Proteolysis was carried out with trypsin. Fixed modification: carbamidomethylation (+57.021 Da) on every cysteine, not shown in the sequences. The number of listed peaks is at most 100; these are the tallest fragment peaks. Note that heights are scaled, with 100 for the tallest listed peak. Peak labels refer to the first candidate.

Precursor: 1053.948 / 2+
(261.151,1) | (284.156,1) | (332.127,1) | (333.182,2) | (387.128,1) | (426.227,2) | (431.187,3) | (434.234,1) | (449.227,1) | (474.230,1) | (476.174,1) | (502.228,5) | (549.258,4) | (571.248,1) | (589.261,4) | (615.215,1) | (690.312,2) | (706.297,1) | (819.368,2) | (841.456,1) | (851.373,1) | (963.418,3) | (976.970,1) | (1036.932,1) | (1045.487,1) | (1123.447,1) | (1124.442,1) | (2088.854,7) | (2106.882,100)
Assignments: b4 431.19; y3 434.23; b5 502.23; y4 549.26; b6-H2O 571.25; b6 589.26; b7 690.31; b8-H2O 819.37; y8 963.42; y9 1123.45; y9 13C 1124.44; prec 2106.88
Possible peptides:
  LGMEASTFFCNDNADTWK, 0.90
Modifications: only the fixed ones; Chemical formula: C91H131N23O31S2; Monoisotopic mass: 2105.8823 Da; Matched intensity: 83%; Backbone bonds with an ion: 8 of 17; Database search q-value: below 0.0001; Stretches of unproven order: L1-E4, N11-A14, T16-K18